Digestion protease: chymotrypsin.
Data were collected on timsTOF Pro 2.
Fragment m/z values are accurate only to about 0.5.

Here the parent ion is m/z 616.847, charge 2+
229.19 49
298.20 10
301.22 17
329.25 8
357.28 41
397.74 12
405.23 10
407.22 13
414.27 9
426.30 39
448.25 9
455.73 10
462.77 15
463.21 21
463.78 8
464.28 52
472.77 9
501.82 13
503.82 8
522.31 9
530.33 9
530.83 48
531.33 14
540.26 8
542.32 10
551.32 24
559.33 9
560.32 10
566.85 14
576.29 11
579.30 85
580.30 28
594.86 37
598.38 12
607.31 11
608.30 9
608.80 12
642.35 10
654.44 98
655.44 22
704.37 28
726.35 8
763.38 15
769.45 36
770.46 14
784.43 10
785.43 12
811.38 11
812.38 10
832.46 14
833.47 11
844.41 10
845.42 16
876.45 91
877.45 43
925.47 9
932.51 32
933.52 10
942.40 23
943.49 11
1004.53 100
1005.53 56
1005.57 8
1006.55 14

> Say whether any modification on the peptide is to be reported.
No.

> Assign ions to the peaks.
229.19	y2+
357.28	y3+
654.44	y6+
769.45	y7+
932.51	y8+
530.83	y9++
301.22	b3+
464.28	b4+
579.30	b5+
763.38	b7+
876.45	b8+
1004.53	b9+
551.32	a5+ or b10++
580.30	b5+ 13C
655.44	y6+ 13C
770.46	y7+ 13C
877.45	b8+ 13C
933.52	y8+ 13C
1005.53	b9+ 13C

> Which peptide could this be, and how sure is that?
TAKYDPSLKPL (confident)

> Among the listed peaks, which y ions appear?
y2, y3, y6, y7, y8 and y9.

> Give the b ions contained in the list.
b3, b4, b5, b7, b8 and b9.

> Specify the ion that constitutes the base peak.
m/z 1004.53 is identified as b9+, representing the first 9 residues (TAKYDPSLK), charge 1+.